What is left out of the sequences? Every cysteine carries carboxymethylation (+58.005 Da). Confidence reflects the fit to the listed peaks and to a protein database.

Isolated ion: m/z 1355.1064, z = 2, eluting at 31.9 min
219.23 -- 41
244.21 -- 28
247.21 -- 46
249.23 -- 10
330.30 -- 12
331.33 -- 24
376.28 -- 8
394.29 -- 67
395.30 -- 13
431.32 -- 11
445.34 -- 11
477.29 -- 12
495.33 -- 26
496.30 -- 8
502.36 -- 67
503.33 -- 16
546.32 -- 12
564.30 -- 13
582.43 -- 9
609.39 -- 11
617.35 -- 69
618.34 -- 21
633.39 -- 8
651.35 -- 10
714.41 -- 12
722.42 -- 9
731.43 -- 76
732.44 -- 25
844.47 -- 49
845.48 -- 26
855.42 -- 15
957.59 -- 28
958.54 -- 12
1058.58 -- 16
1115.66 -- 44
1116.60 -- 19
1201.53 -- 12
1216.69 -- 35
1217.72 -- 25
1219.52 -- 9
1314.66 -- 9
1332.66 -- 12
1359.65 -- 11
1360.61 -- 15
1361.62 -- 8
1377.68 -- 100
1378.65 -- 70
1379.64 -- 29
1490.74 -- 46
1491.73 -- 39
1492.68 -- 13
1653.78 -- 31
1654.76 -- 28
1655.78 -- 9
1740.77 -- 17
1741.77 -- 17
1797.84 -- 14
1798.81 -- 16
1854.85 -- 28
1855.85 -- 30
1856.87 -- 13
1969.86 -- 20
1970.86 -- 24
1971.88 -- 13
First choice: M(+15.99)VFTSSADGGSYICTGTLLNN(+0.98)GNSPK (0.95)
PTMs: oxidation on M1 and deamidation on N21 | Chemical formula: C113H177N29O44S2 | Matched intensity: 91% | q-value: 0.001 | Observed mass: 2708.198 Da
Explained peaks: [(219.23, "a2"), (244.21, "y2"), (247.21, "b2"), (331.33, "y3"), (376.28, "b3-18"), (394.29, "b3"), (395.30, "b3 iso1"), (445.34, "y4"), (477.29, "b4-18"), (495.33, "b4"), (496.30, "b4 iso1"), (502.36, "y5"), (503.33, "y5 iso1"), (564.30, "b5-18"), (582.43, "b5"), (617.35, "y6"), (618.34, "y6 iso1"), (651.35, "b6-18"), (714.41, "y7-17"), (722.42, "b7-18"), (731.43, "y7"), (732.44, "y7 iso1"), (844.47, "y8"), (845.48, "y8 iso1"), (855.42, "b8"), (957.59, "y9"), (958.54, "y9 iso1"), (1058.58, "y10"), (1115.66, "y11"), (1116.60, "y11 iso1"), (1201.53, "b12-18"), (1216.69, "y12"), (1217.72, "y12 iso1"), (1219.52, "b12"), (1314.66, "b13-18"), (1332.66, "b13"), (1359.65, "y13-18"), (1360.61, "y13-17"), (1361.62, "y13-17 iso1"), (1377.68, "y13"), (1378.65, "y13 iso1"), (1490.74, "y14"), (1491.73, "y14 iso1"), (1653.78, "y15"), (1654.76, "y15 iso1"), (1740.77, "y16"), (1741.77, "y16 iso1"), (1797.84, "y17"), (1798.81, "y17 iso1"), (1854.85, "y18"), (1855.85, "y18 iso1"), (1969.86, "y19"), (1970.86, "y19 iso1")]

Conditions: The peptides come from proteins digested with trypsin. Mass spectrometer: Orbitrap Fusion Lumos. Fragmentation method: HCD. Fragment masses are of low resolution, good to about 0.5 m/z.